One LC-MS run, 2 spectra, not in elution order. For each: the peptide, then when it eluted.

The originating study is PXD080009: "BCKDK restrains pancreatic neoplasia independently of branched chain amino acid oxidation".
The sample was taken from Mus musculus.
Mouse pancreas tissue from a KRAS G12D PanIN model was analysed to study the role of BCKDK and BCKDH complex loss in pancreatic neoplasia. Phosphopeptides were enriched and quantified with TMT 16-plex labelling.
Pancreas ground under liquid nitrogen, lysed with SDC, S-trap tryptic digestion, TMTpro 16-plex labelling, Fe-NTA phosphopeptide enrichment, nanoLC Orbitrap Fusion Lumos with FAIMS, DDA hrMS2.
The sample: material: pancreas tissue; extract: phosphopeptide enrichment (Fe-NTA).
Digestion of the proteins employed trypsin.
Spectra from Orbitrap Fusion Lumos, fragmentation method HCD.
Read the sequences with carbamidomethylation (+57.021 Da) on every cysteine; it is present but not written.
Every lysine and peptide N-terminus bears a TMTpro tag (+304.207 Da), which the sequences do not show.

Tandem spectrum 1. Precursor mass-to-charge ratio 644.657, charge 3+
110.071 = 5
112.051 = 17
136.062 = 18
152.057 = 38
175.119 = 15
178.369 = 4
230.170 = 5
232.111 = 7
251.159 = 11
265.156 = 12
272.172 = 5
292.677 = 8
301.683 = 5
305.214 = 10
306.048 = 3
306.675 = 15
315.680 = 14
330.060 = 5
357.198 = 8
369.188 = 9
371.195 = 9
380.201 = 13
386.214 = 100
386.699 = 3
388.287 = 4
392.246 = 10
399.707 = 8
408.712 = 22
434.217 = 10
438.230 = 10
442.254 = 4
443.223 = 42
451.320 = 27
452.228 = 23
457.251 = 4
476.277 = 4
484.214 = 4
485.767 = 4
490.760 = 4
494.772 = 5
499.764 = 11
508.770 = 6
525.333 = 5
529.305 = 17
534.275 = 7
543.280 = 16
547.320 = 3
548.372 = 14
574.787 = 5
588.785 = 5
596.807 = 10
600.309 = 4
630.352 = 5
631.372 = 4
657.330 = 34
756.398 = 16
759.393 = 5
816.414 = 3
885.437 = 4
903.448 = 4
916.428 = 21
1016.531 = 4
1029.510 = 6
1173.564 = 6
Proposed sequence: SHTEGSLCVGVDPNR
Confidence: 99%
Also possible: n/a
Fragment matches:
110.071 = 5 <immonium H>
112.051 = 17 <?>
136.062 = 18 <?>
152.057 = 38 <?>
175.119 = 15 <y1>
178.369 = 4 <?>
230.170 = 5 <?>
232.111 = 7 <?>
251.159 = 11 <?>
265.156 = 12 <b2^2+>
272.172 = 5 <?>
292.677 = 8 <?>
301.683 = 5 <?>
305.214 = 10 <cleaved tag>
306.048 = 3 <?>
306.675 = 15 <b3-18^2+>
315.680 = 14 <b3^2+>
330.060 = 5 <?>
357.198 = 8 <?>
369.188 = 9 <y3-17>
371.195 = 9 <b4-18^2+>
380.201 = 13 <b4^2+>
386.214 = 100 <y3>
386.699 = 3 <?>
388.287 = 4 <?>
392.246 = 10 <b1>
399.707 = 8 <b5-18^2+>
408.712 = 22 <b5^2+>
434.217 = 10 <?>
438.230 = 10 <?>
442.254 = 4 <?>
443.223 = 42 <b6-18^2+>
451.320 = 27 <?>
452.228 = 23 <b6^2+>
457.251 = 4 <?>
476.277 = 4 <?>
484.214 = 4 <y4-17>
485.767 = 4 <?>
490.760 = 4 <?>
494.772 = 5 <?>
499.764 = 11 <b7-18^2+>
508.770 = 6 <b7^2+>
525.333 = 5 <?>
529.305 = 17 <b2>
534.275 = 7 <?>
543.280 = 16 <?>
547.320 = 3 <?>
548.372 = 14 <?>
574.787 = 5 <?>
588.785 = 5 <b8^2+>
596.807 = 10 <?>
600.309 = 4 <y5>
630.352 = 5 <b3>
631.372 = 4 <?>
657.330 = 34 <y6>
756.398 = 16 <y7>
759.393 = 5 <b4>
816.414 = 3 <b5>
885.437 = 4 <b6-18>
903.448 = 4 <b6>
916.428 = 21 <y8>
1016.531 = 4 <b7>
1029.510 = 6 <y9>
1173.564 = 6 <y11>
Elution time: 56.3 minutes

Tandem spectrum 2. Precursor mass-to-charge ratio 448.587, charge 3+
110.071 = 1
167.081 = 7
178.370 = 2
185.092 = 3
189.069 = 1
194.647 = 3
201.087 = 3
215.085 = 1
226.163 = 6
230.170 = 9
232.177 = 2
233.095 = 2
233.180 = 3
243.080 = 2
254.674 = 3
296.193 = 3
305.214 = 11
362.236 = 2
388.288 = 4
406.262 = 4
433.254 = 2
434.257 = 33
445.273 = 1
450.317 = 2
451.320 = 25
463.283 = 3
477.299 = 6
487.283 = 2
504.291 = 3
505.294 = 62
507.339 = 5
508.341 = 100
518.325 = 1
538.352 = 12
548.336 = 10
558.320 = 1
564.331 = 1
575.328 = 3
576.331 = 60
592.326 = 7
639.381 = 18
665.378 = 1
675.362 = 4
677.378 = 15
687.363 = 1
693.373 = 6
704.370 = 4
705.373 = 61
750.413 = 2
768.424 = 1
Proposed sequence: EAAEMGK
Confidence: 99%
Also possible: n/a
Fragment matches:
110.071 = 1 <?>
167.081 = 7 <?>
178.370 = 2 <?>
185.092 = 3 <?>
189.069 = 1 <internal MG>
194.647 = 3 <?>
201.087 = 3 <internal AE>
215.085 = 1 <?>
226.163 = 6 <y1^2+>
230.170 = 9 <?>
232.177 = 2 <?>
233.095 = 2 <?>
233.180 = 3 <?>
243.080 = 2 <?>
254.674 = 3 <y2^2+>
296.193 = 3 <?>
305.214 = 11 <cleaved tag>
362.236 = 2 <?>
388.288 = 4 <?>
406.262 = 4 <a1>
433.254 = 2 <?>
434.257 = 33 <b1>
445.273 = 1 <?>
450.317 = 2 <?>
451.320 = 25 <y1>
463.283 = 3 <?>
477.299 = 6 <a2>
487.283 = 2 <b2-18>
504.291 = 3 <?>
505.294 = 62 <b2>
507.339 = 5 <?>
508.341 = 100 <y2>
518.325 = 1 <?>
538.352 = 12 <?>
548.336 = 10 <a3>
558.320 = 1 <b3-18>
564.331 = 1 <?>
575.328 = 3 <?>
576.331 = 60 <b3>
592.326 = 7 <?>
639.381 = 18 <y3>
665.378 = 1 <?>
675.362 = 4 <?>
677.378 = 15 <a4>
687.363 = 1 <b4-18>
693.373 = 6 <?>
704.370 = 4 <?>
705.373 = 61 <b4>
750.413 = 2 <y4-18>
768.424 = 1 <y4>
Elution time: 55.7 minutes